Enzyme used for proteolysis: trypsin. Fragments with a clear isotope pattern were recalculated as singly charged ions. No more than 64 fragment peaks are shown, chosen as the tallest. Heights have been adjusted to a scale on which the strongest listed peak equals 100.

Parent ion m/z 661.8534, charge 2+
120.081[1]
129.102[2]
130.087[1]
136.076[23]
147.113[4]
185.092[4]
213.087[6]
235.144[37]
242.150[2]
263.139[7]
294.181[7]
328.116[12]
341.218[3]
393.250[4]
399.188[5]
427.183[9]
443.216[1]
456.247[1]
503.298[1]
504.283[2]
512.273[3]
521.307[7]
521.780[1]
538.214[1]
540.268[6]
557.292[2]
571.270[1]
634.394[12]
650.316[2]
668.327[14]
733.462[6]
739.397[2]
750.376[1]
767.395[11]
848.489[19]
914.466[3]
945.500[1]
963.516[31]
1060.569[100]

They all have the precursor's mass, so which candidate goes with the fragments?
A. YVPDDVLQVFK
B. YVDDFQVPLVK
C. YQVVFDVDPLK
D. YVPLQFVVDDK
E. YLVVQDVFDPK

A, namely YVPDDVLQVFK.

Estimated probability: 0.99
Interpreted peaks:
| m/z | ion |
|---|---|
| 1060.569 | y9 |
| 235.144 | a2 |
| 963.516 | y8 |
| 136.076 | imm Y |
| 848.489 | y7 |
| 668.327 | internal PDDVLQ |
| 634.394 | y5 |
| 328.116 | internal PDD |
| 427.183 | internal VPDD |
| 294.181 | y2 |
| 263.139 | b2 |
| 521.307 | y4 |
| 733.462 | y6 |
| 540.268 | internal PDDVL |
| 213.087 | internal PD |
| 393.250 | y3 |
| 147.113 | y1 |
| 185.092 | internal PD-28 |
| 341.218 | internal VLQ |
| 504.283 | y4-17 |
| 129.102 | y1-18 |
| 242.150 | internal LQ |
| 120.081 | imm F |
| 456.247 | internal DVLQ |
| 443.216 | internal DDVL |
| 945.500 | y8-18 |
| 521.780 | y9-18(2+) |
| 130.087 | y1-17 |
| 503.298 | y4-18 |